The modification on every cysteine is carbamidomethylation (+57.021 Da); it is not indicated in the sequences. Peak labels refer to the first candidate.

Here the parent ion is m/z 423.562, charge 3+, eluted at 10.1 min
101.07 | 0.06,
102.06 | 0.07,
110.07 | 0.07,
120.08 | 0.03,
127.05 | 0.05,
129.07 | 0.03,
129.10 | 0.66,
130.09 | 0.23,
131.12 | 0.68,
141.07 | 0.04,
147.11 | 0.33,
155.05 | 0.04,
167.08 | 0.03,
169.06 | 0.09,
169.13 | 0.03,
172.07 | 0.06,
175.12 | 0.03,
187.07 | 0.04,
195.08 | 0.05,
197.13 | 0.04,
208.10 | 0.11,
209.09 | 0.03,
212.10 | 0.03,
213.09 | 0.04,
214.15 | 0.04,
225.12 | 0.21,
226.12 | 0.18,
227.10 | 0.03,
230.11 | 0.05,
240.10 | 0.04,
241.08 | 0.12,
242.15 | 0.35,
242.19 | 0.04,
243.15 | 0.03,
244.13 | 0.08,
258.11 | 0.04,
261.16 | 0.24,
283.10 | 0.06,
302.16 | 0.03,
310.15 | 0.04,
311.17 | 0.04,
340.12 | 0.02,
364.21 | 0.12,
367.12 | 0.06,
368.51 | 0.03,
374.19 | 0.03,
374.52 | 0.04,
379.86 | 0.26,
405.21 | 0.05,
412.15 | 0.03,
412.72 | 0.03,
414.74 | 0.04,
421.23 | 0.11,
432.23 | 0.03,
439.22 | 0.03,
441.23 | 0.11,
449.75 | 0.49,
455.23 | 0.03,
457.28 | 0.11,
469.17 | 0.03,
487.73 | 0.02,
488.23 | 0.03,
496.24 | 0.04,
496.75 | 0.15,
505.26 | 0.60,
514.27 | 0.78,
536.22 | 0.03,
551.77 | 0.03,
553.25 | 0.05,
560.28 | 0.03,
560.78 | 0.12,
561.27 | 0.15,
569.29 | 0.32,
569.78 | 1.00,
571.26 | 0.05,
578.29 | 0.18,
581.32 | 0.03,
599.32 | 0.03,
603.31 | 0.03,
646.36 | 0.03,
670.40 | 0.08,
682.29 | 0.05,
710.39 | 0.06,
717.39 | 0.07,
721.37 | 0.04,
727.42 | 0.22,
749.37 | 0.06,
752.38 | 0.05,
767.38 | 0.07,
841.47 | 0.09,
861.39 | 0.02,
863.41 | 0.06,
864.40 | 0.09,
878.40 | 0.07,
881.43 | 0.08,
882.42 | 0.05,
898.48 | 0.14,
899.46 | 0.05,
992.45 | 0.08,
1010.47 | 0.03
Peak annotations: 101.07 -> Q immonium, 102.06 -> E immonium, 129.10 -> y1-H2O, 130.09 -> y1-NH3, 147.11 -> y1, 169.06 -> internal EG-H2O, 169.13 -> internal PV-CO, 172.07 -> internal GN, 187.07 -> internal EG, 197.13 -> internal PV, 214.15 -> a2, 225.12 -> b2-NH3, 230.11 -> internal QE-CO, 240.10 -> internal QE-H2O, 242.15 -> b2, 244.13 -> y2-NH3, 258.11 -> internal QE, 261.16 -> y2, 311.17 -> internal PVN, 364.21 -> y7 2+, 412.72 -> y8-NH3 2+, 421.23 -> y8 2+, 441.23 -> y9-NH3 2+, 449.75 -> y9 2+, 455.23 -> b9 2+, 457.28 -> y4, 505.26 -> y10-H2O 2+, 514.27 -> y10 2+, 569.29 -> y11-H2O 2+, 569.78 -> y11-NH3 2+, 578.29 -> y11 2+, 670.40 -> y6, 710.39 -> y7-NH3, 727.42 -> y7, 841.47 -> y8, 898.48 -> y9
Rank 1: LQEGNGGRPVNK (prob. 99%)
Explained intensity: 64%
Backbone bonds with an ion: 10 of 11
Protein match: Elongation factor Ts, mitochondrial (EFTS, A0A176WAV9)
Location: 333-344
Species: Marchantia polymorpha
Observed mass: 1267.664 Da
Order not shown by the fragments: G7-R8

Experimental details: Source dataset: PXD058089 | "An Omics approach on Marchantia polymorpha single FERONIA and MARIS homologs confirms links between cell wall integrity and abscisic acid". The sample is from Marchantia polymorpha. The sample: run type: fraction series; material: thallus with rhizoids; pooled conditions: Tak-1, Tak-2, Mpfer-1, Mpmri-1; extract: strong cation exchange fractionation; fraction: SCX fraction 7. Enzyme: trypsin. Fragmentation by HCD; spectra measured on Q Exactive Plus.